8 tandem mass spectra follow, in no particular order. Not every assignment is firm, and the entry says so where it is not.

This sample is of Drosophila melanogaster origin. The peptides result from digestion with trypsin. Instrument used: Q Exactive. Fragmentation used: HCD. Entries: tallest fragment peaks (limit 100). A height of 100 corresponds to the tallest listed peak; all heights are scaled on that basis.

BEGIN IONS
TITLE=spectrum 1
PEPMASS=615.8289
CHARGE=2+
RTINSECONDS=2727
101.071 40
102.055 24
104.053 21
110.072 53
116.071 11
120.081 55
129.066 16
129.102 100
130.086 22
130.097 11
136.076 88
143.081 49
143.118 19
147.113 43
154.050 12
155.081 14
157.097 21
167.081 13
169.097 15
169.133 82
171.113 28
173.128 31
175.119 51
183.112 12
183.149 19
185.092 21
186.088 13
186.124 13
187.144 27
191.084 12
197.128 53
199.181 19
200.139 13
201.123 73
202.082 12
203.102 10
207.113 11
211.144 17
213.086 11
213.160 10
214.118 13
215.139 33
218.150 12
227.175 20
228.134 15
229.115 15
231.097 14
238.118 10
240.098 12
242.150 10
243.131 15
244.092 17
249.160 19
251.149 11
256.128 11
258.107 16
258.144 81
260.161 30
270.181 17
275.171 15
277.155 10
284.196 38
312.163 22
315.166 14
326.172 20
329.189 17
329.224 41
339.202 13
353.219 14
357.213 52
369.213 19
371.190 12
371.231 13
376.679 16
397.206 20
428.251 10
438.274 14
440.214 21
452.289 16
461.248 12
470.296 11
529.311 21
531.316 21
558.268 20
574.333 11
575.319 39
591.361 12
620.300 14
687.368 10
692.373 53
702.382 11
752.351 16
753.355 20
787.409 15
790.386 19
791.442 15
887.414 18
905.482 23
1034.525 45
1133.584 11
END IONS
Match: PVENVYSIPGR, 99%
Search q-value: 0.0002 | Specificity: one end was not made by the enzyme
Explained peaks: {"175.119": "y(1)", "329.189": "y(3)", "529.311": "y(5)", "692.373": "y(6)", "791.442": "y(7)", "905.482": "y(8)", "1034.525": "y(9)", "1133.584": "y(10)", "197.128": "b(2)", "326.172": "b(3)", "440.214": "b(4)", "312.163": "y(3)-NH3", "169.133": "a(2)", "102.055": "immonium E", "136.076": "immonium Y"}

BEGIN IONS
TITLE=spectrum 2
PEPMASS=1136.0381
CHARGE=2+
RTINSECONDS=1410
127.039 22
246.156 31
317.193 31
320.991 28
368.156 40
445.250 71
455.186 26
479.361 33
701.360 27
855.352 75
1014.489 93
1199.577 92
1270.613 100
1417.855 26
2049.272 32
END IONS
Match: QAQGSQSNAQAGQGQQQQQAAR at M+1, 90%
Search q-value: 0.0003
Explained peaks: {"246.156": "y(2)", "317.193": "y(3)", "445.250": "y(4)", "701.360": "y(6)", "1014.489": "y(9)", "1199.577": "y(11)", "1270.613": "y(12)", "368.156": "b(4)-NH3", "455.186": "b(5)-NH3", "855.352": "b(9)-NH3"}

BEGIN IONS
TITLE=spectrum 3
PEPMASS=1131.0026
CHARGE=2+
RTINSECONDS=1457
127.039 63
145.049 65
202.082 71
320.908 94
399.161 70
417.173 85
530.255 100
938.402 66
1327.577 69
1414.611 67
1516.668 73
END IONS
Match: NSTNINTTSGGSTSSSADSTTNR at M+1, 90%
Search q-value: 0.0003
Explained peaks: {"938.402": "y(9)", "1327.577": "y(14)", "1414.611": "y(15)", "202.082": "b(2)", "417.173": "b(4)", "530.255": "b(5)", "399.161": "b(4)-H2O"}

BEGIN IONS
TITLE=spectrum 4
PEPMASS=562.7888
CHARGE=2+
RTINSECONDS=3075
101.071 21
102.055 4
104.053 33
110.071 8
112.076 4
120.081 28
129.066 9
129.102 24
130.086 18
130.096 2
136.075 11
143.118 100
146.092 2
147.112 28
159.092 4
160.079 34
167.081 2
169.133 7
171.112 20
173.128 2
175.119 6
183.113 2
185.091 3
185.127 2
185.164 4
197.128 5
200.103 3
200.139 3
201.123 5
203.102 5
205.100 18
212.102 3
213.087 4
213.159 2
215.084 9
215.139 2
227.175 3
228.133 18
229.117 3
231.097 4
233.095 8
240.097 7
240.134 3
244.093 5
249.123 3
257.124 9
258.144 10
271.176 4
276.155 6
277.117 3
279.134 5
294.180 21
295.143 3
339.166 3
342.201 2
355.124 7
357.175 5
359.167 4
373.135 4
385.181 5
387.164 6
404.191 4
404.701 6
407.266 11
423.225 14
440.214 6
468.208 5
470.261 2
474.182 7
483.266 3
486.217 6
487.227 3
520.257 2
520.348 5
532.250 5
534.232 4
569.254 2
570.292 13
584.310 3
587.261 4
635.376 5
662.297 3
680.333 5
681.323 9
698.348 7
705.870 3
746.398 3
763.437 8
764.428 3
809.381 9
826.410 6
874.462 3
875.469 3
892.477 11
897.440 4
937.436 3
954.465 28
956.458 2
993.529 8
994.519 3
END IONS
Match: GIGAQQFFEK, 99%
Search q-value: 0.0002 | Specificity: one end was not made by the enzyme
Explained peaks: {"147.112": "y(1)", "276.155": "y(2)", "423.225": "y(3)", "570.292": "y(4)", "698.348": "y(5)", "826.410": "y(6)", "897.440": "y(7)", "954.465": "y(8)", "171.112": "b(2)", "228.133": "b(3)", "129.102": "y(1)-H2O", "130.086": "y(1)-NH3", "258.144": "y(2)-H2O", "680.333": "y(5)-H2O", "681.323": "y(5)-NH3", "809.381": "y(6)-NH3", "404.701": "y(6)-H2O 2+", "937.436": "y(8)-NH3", "143.118": "a(2)", "200.139": "a(3)", "129.066": "internal GA", "200.103": "internal AQ", "249.123": "internal FE-CO", "257.124": "internal QQ", "277.117": "internal FE", "295.143": "internal FF", "385.181": "internal GAQQ", "404.191": "internal QQF", "101.071": "immonium Q", "102.055": "immonium E", "120.081": "immonium F"}

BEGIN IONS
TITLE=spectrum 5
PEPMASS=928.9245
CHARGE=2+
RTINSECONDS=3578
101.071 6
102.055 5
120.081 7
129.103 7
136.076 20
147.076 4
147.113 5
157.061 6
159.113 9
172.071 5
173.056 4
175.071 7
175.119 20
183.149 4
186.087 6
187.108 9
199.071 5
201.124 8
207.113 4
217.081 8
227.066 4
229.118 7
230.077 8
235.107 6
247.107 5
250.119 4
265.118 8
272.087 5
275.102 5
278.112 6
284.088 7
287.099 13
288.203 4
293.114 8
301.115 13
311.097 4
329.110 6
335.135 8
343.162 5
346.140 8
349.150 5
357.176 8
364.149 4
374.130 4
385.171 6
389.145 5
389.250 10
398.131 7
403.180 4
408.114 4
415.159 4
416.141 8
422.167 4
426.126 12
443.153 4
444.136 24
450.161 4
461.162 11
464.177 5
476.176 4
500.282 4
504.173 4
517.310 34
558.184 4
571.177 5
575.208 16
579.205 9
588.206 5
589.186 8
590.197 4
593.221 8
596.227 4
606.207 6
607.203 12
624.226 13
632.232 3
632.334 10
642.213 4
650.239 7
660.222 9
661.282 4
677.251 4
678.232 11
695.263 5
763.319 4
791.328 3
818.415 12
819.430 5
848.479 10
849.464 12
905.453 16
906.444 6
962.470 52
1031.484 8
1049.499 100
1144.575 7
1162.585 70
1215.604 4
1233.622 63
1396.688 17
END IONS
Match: SSDGNYALSGSWDQTLR, 99%
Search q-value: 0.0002 | Specificity: one end was not made by the enzyme
Explained peaks: {"175.119": "y(1)", "288.203": "y(2)", "389.250": "y(3)", "517.310": "y(4)", "632.334": "y(5)", "818.415": "y(6)", "905.453": "y(7)", "962.470": "y(8)", "1049.499": "y(9)", "1162.585": "y(10)", "1233.622": "y(11)", "1396.688": "y(12)", "175.071": "b(2)", "461.162": "b(5)", "624.226": "b(6)", "695.263": "b(7)", "500.282": "y(4)-NH3", "1031.484": "y(9)-H2O", "1144.575": "y(10)-H2O", "1215.604": "y(11)-H2O", "157.061": "b(2)-H2O", "272.087": "b(3)-H2O", "329.110": "b(4)-H2O", "443.153": "b(5)-H2O", "444.136": "b(5)-NH3", "607.203": "b(6)-NH3", "677.251": "b(7)-H2O", "678.232": "b(7)-NH3", "791.328": "b(8)-NH3", "147.076": "a(2)", "596.227": "a(6)", "172.071": "internal GN", "173.056": "internal DG", "201.124": "internal LS", "207.113": "internal YA-CO", "235.107": "internal YA", "250.119": "internal NY-CO", "278.112": "internal NY", "287.099": "internal DGN", "335.135": "internal GNY", "349.150": "internal NYA", "374.130": "internal SDGN", "389.145": "internal SWD", "450.161": "internal DGNY", "101.071": "immonium Q", "136.076": "immonium Y"}

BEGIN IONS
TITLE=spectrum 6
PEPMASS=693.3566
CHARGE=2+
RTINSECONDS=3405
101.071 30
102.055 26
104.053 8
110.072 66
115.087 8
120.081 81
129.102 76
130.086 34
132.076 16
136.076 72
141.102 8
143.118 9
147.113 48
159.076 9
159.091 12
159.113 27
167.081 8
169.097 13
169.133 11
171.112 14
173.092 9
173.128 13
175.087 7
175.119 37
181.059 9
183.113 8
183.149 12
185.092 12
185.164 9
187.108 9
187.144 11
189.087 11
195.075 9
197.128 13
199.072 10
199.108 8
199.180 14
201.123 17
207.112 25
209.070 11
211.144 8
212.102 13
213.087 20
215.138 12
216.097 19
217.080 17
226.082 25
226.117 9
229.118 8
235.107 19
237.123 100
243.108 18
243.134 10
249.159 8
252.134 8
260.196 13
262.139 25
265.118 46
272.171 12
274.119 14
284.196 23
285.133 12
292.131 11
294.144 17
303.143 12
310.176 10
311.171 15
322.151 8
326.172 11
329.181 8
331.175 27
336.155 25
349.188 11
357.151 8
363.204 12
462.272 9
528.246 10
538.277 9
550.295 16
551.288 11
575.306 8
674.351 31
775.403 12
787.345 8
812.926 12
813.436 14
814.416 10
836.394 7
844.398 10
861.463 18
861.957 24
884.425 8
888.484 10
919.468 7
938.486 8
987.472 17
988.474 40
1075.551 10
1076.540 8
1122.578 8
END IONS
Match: NPVHFLLSTN(+0.98)DK, 30%
Explained peaks: {"147.113": "y(1)", "262.139": "y(2)", "938.486": "y(8)", "1075.551": "y(9)", "538.277": "y(9) 2+", "212.102": "b(2)", "311.171": "b(3)", "129.102": "y(1)-H2O", "130.086": "y(1)-NH3", "195.075": "b(2)-NH3", "294.144": "b(3)-NH3", "110.072": "immonium H", "120.081": "immonium F"}

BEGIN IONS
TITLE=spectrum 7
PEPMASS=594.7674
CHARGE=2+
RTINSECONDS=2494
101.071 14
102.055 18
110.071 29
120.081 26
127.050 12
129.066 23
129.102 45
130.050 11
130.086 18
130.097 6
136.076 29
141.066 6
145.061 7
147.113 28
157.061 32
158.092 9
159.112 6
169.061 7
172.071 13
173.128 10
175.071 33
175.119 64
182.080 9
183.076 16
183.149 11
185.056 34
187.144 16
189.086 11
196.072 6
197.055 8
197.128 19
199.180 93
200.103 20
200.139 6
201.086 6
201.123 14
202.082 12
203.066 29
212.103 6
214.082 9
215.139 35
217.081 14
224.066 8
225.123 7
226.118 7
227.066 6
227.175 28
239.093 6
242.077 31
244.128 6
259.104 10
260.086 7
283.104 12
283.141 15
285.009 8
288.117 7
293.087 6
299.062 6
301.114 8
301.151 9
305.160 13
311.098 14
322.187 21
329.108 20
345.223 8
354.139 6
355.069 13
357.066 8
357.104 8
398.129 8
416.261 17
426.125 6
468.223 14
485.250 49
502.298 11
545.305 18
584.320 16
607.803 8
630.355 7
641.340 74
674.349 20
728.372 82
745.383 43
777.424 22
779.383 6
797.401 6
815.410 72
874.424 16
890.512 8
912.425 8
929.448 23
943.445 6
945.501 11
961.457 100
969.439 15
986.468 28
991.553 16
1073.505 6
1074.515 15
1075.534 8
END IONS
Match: N(+0.98)SGNSSGVYFR, 98%
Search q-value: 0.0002
Explained peaks: {"175.119": "y(1)", "322.187": "y(2)", "485.250": "y(3)", "584.320": "y(4)", "641.340": "y(5)", "728.372": "y(6)", "815.410": "y(7)", "929.448": "y(8)", "986.468": "y(9)", "1073.505": "y(10)", "203.066": "b(2)", "260.086": "b(3)", "158.092": "y(1)-NH3", "305.160": "y(2)-NH3", "468.223": "y(3)-NH3", "797.401": "y(7)-H2O", "912.425": "y(8)-NH3", "969.439": "y(9)-NH3", "185.056": "b(2)-H2O", "242.077": "b(3)-H2O", "357.104": "b(4)-NH3", "175.071": "a(2)", "226.118": "internal SGV-H2O", "244.128": "internal SGV", "259.104": "internal SGN", "120.081": "immonium F", "136.076": "immonium Y"}

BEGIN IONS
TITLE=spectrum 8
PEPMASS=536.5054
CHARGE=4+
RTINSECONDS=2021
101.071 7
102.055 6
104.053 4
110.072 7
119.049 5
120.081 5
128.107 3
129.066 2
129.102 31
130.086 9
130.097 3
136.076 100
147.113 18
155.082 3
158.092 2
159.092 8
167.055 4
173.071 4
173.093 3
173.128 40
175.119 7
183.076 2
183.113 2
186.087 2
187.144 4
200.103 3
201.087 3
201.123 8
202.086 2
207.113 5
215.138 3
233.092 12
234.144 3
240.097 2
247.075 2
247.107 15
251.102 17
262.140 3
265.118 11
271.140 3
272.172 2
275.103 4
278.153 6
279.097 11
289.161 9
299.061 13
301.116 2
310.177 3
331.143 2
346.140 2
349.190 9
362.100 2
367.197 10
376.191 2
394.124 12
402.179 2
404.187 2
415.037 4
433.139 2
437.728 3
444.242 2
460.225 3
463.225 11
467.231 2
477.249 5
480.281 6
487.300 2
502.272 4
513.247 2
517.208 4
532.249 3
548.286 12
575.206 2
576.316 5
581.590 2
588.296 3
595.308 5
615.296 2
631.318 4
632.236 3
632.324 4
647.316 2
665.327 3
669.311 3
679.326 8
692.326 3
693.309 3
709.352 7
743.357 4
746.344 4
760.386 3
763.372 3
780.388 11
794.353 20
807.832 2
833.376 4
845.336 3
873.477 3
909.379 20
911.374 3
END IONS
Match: SISLKEEDTDVEQHQN(+0.98)NR, 75%; else SISLKEEDTDVEQHQNN(+0.98)R, 10%
The site of the modification is ambiguous.
Explained peaks under the best match: {"175.119": "y(1)", "289.161": "y(2)", "404.187": "y(3)", "532.249": "y(4)", "669.311": "y(5)", "513.247": "y(8) 2+", "807.832": "y(13) 2+", "581.590": "y(14) 3+", "201.123": "b(2)", "158.092": "y(1)-NH3", "909.379": "y(7)-NH3", "183.113": "b(2)-H2O", "173.128": "a(2)", "101.071": "immonium Q", "102.055": "immonium E", "110.072": "immonium H"}